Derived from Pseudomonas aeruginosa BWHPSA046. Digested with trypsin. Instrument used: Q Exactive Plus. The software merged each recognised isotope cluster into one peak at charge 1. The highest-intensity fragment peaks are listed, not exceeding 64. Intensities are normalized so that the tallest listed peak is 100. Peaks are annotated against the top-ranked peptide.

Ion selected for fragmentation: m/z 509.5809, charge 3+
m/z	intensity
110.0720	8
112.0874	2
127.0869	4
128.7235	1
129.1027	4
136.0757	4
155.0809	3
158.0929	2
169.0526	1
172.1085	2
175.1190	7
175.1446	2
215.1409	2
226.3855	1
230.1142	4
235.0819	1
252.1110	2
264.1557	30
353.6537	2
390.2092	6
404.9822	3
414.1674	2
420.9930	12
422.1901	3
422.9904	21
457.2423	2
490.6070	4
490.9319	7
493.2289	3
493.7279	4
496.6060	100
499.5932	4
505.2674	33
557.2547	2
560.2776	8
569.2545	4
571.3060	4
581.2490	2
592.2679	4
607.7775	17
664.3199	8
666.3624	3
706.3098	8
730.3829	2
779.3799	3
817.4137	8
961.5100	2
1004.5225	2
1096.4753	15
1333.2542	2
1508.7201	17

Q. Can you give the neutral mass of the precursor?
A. 1525.721 Da, the result of (m/z minus 1.00728) times 3.

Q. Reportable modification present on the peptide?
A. Yes, the peptide has carbamidomethylation on C10.

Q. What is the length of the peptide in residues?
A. Number of residues: 13.

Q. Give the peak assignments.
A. 175.12 y1 | 569.25 y4 | 706.31 y5 | 353.65 y5^2+ | 422.19 y6^2+ | 493.23 y8^2+ | 557.25 y9^2+ | 607.78 y10^2+ | 664.32 y11^2+ | 158.09 y1-17 | 1096.48 y9-17 | 666.36 b7-18 | 172.11 a2 | 110.07 imm H | 112.09 imm R-17 | 136.08 imm Y

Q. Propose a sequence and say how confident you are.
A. {"QALTQAAHHC[Carbamidomethyl]AYR": "99%"}

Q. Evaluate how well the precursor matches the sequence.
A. Calculated m/z 509.5809 implies an error of 0.0 ppm.